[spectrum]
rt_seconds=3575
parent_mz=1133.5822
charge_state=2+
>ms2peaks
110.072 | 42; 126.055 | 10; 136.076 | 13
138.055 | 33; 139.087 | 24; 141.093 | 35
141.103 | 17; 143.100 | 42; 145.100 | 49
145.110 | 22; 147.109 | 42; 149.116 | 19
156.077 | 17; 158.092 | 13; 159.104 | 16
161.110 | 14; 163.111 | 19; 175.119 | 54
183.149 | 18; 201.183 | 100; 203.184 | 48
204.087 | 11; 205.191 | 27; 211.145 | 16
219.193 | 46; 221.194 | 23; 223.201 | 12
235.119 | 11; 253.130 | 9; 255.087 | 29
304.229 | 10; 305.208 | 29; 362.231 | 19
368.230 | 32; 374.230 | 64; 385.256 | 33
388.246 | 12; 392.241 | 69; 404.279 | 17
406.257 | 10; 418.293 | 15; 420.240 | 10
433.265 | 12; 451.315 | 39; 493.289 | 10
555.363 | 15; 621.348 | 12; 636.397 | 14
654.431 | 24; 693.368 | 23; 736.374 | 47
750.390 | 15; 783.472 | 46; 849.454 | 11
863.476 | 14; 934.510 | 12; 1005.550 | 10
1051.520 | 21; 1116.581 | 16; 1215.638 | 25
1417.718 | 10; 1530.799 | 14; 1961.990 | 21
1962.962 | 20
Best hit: [+304.2054]-STQDLSDVSMDEVGIPLR (99%)
Intensity explained: 29%; Bond coverage: 12 of 17; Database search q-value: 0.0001; Protein match: Sorbin and SH3 domain-containing protein 1 (SORBS1, Q9BX66); Order not shown by the fragments: S6-D7, S9-D11, G14-I15, P16-L17
Annotated peaks:
175.119  y1
385.256  y3
555.363  y5
654.431  y6
783.472  y7
1116.581  y10
1215.638  y11
1417.718  y13
1530.799  y14
392.241  b1
493.289  b2
621.348  b3
736.374  b4
849.454  b5
1051.520  b7
158.092  y1-NH3
368.230  y3-NH3

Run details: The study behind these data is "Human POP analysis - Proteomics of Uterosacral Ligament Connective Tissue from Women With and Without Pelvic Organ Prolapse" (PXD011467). Sample organism: Homo sapiens. The sample: material: uterosacral ligament connective tissue. The sample was digested using trypsin. The data come from Q Exactive.